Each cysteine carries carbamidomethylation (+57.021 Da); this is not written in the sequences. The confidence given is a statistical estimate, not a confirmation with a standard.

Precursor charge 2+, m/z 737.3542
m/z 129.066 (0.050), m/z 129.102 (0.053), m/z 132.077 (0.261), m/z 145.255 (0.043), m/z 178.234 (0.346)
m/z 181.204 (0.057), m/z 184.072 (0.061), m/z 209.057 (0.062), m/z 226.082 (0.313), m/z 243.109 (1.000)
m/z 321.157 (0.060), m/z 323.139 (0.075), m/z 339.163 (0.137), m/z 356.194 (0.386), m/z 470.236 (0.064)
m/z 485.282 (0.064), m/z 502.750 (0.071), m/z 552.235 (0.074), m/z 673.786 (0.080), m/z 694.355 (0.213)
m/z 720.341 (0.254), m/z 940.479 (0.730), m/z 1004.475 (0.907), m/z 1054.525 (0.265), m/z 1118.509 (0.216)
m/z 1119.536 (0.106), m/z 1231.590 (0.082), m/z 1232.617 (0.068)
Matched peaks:
552.24 → y4
1004.48 → y8
1118.51 → y9 +N
1231.59 → y10 +L
243.11 → b2 +NQ
356.19 → b3 +L
470.24 → b4 +N
129.10 → y1-H2O
940.48 → y8-CH4SO
1054.53 → y9-CH4SO
226.08 → b2-NH3
339.16 → b3-NH3
Ranked matches:
  NQLNPNQLEEM[Oxidation]K (probable, 90%)
PTMs: oxidation on M11
Chemical formula: C60H100N18O23S
Mass error: +0.6 ppm
Explained intensity: 69%
Cleavages seen: 4 of 11
Neutral mass: 1472.694 Da

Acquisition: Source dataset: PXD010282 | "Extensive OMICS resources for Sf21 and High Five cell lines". Species listed for the study: Spodoptera frugiperda and Trichoplusia ni. The sample: strain: High Five; material: cells; extract: tryptic peptides, high pH reversed-phase prefractionated; method: MaxQuant Andromeda peak list, HCD FTMS. Protease used: trypsin. Fragment m/z values are singly charged equivalents where a charge could be assigned, and as recorded otherwise.